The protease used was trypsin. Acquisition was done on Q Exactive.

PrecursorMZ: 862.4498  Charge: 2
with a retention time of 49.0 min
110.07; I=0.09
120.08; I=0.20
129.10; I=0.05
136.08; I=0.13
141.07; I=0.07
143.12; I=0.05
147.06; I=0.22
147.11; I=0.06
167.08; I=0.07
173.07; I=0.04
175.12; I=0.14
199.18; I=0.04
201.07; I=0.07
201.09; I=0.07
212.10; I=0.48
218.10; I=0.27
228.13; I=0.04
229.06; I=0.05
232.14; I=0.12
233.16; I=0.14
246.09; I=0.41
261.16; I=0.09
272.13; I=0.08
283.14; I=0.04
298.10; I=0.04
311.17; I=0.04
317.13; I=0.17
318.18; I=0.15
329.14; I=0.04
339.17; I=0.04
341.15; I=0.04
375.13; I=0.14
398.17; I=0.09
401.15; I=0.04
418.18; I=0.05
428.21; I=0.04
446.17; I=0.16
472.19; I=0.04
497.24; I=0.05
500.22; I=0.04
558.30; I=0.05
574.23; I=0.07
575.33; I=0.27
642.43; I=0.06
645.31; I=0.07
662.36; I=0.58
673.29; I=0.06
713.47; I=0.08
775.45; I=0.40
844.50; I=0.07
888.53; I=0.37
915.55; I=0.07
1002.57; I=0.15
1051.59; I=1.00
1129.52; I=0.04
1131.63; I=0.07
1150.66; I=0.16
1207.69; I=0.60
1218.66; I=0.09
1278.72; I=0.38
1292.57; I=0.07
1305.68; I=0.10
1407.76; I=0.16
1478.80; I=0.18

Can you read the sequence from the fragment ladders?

The precursor at m/z 862.4498 with charge 2+ has a neutral mass of 1722.885 Da.

y series (read from the C-terminus; start 19.018, water plus a proton):
y1 175.12: +156.10 = R
y2 232.14: +57.02 = G
y ion 575.33: +343.19 = an open gap
y ion 662.36: +87.03 = S
y ion 775.45: +113.09 = L/I
y ion 888.53: +113.08 = L/I
y ion 1051.59: +163.06 = Y
y ion 1150.66: +99.07 = V
y ion 1207.69: +57.03 = G
y ion 1278.72: +71.03 = A
y ion 1407.76: +129.04 = E
y ion 1478.80: +71.04 = A
From the last y ion up to MH+: 245.09 = a gap that fits A + C(+71.04), or M + N (order open)

With a proton (1.007) as the starting point, the b ladder from the N-terminus reads:
b2 246.09: +245.08 = a gap that fits A + C(+71.04), or M + N (order open)
b3 317.13: +71.04 = A
b4 446.17: +129.04 = E
b ion 574.23: +128.06 = a gap that fits Q, or A + G (order open)
b ion 673.29: +99.06 = V

Partial sequence: <gap 245.08>AEAGVYLLS<gap 343.19>GR. I and L are not distinguished.

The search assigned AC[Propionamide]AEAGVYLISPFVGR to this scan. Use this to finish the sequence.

245.08 Da is AC[Propionamide], whose residues add up to 245.083.
343.19 Da is PFV, whose residues add up to 343.190.
The whole peptide comes to 1722.876 Da, against 1722.885 measured.

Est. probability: 99%
Marked peaks: 120.08 [imm. F], 136.08 [imm. Y], 175.12 [y1], 201.09 [int(AE)], 218.10 [a2], 228.13 [int(AGV)], 232.14 [y2], 246.09 [b2], 317.13 [b3], 329.14 [int(AEAG)], 375.13 [int(C[Propionamide]AE)], 418.18 [a4], 446.17 [b4], 558.30 [y5-NH3], 574.23 [b6], 575.33 [y5], 662.36 [y6], 673.29 [b7], 775.45 [y7], 888.53 [y8], 1051.59 [y9], 1150.66 [y10], 1207.69 [y11], 1278.72 [y12], 1407.76 [y13], 1478.80 [y14]
Another precursor seems to contribute: MDC[Propionamide]SSESAMAGLLALR (2+), giving 642.43 [y6], 713.47 [y7], 844.50 [y8], 1002.57 [y10], 1218.66 [y12]